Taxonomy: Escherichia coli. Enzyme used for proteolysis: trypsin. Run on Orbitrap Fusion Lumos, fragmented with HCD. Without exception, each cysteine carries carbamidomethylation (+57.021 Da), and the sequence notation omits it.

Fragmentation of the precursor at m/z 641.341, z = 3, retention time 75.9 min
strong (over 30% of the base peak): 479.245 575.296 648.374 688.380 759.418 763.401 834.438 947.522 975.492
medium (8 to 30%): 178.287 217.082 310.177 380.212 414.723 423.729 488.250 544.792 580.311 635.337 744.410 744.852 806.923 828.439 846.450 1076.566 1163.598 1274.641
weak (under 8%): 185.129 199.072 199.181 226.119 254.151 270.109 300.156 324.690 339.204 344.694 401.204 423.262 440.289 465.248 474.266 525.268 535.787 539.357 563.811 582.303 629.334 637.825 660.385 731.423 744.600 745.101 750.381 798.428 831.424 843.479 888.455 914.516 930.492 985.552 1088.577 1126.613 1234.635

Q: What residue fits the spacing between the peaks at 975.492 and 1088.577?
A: Measured gap 113.085 versus residue mass 113.084: a match to leucine or isoleucine (L/I).

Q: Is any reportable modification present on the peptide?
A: No, there is none to report.

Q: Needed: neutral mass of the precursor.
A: 1921.001 Da, i.e. (m/z − 1.00728) × 3.

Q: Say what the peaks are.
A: 310.177 is y2, 423.262 is y3, 648.374 is y5, 324.690 is y5++, 763.401 is y6, 834.438 is y7, 947.522 is y8, 474.266 is y8++, 1076.566 is y9, 1163.598 is y10, 582.303 is y10++, 1234.635 is y11, 575.296 is b5, 688.380 is b6, 344.694 is b6++, 759.418 is b7, 380.212 is b7++, 846.450 is b8, 423.729 is b8++, 975.492 is b9, 488.250 is b9++, 1088.577 is b10, 544.792 is b10++, 580.311 is b11++, 1274.641 is b12, 637.825 is b12++, 750.381 is b14++, 806.923 is b15++, 888.455 is b16++, 930.492 is y8-NH3, 828.439 is b8-H2O, 414.723 is b8-H2O++, 479.245 is b9-H2O++, 535.787 is b10-H2O++, 660.385 is a6, 731.423 is a7, 635.337 is precursor-H2O+++, 185.129 is internal LA, 199.072 is internal SE-H2O, 217.082 is internal SE, 226.119 is internal PQ, 300.156 is internal LAD, 339.204 is internal PQL, 401.204 is internal LASE

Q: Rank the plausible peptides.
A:
1. RFDGVLASELADPQLYK	near certain, 99%